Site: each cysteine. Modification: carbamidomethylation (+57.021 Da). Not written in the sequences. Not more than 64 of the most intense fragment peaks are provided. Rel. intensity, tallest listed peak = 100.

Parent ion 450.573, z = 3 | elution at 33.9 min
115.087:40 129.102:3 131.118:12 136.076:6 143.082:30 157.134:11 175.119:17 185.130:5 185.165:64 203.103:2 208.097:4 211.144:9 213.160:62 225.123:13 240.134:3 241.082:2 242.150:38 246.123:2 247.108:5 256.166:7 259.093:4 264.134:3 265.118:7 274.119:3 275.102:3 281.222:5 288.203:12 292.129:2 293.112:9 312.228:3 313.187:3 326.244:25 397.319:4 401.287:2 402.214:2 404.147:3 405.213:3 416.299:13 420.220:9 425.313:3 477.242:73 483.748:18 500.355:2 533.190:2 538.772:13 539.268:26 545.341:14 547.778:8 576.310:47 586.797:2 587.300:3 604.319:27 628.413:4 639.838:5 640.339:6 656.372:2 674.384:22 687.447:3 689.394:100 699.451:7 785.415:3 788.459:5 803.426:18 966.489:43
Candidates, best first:
  AALQYEEEKIR, confident
Modifications: none | Elemental formula: C59H96N16O20 | Share of listed intensity explained: 37% | Taxon: Homo sapiens | Observed mass: 1348.697 Da
Fragment assignments: 966.49 (y7), 115.09 (a2), 143.08 (b2), 604.32 (y9^2+), 539.27 (y8-17^2+), 674.38 (y5), 803.43 (y6), 483.75 (y7^2+), 175.12 (y1), 545.34 (y4), 538.77 (y8-18^2+), 416.30 (y3), 288.20 (y2), 547.78 (y8^2+), 256.17 (b3), 136.08 (imm Y), 640.34 (y10^2+ M+1), 639.84 (y10^2+), 405.21 (int(LQY)), 313.19 (int(ALQ)), 785.42 (y6-18), 656.37 (y5-18), 402.21 (y6^2+)

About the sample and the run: Sample: Homo sapiens. Tandem mass spectra were obtained by HCD.